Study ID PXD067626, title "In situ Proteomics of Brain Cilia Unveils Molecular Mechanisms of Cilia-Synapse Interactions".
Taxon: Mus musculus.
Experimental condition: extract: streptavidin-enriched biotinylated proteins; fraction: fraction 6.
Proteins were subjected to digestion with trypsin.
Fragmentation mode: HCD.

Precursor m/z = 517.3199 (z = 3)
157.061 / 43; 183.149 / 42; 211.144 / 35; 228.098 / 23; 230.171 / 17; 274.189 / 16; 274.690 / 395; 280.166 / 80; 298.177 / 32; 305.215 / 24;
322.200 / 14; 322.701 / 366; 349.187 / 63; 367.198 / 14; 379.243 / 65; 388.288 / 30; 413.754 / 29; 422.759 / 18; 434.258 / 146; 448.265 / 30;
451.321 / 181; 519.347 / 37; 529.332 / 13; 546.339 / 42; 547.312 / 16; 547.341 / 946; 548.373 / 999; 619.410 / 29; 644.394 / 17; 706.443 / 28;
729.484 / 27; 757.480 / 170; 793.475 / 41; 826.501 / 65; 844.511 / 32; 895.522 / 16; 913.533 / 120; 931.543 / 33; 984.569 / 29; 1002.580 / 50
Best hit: (tmtpro)-EIPLSSAPK(tmtpro) - 99%
Formula: C58[13C]14H122N12[15N]4O20 | Explained intensity: 82% | Bond coverage: 8 of 8 | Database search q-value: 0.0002 | Protein: Protein SYS1 homolog (Sys1, Q78S06) | Residues: 145-153 | Taxon: Mus musculus | Order taken from the database: none
Ion assignments: 548.373 (y2), 547.341 (b2), 274.690 (y2++), 451.321 (y1), 757.480 (b4), 434.258 (b1), 913.533 (b6-H2O), 280.166 (int. PLS-H2O), 826.501 (b5-H2O), 1002.580 (b7), 183.149 (int. IP-CO), 793.475 (y5), 519.347 (a2), 211.144 (int. IP), 931.543 (b6), 844.511 (b5), 298.177 (int. PLS), 984.569 (b7-H2O), 619.410 (y3), 706.443 (y4), 729.484 (a4), 305.215 (whole tag), 644.394 (b3), 529.332 (b2-H2O)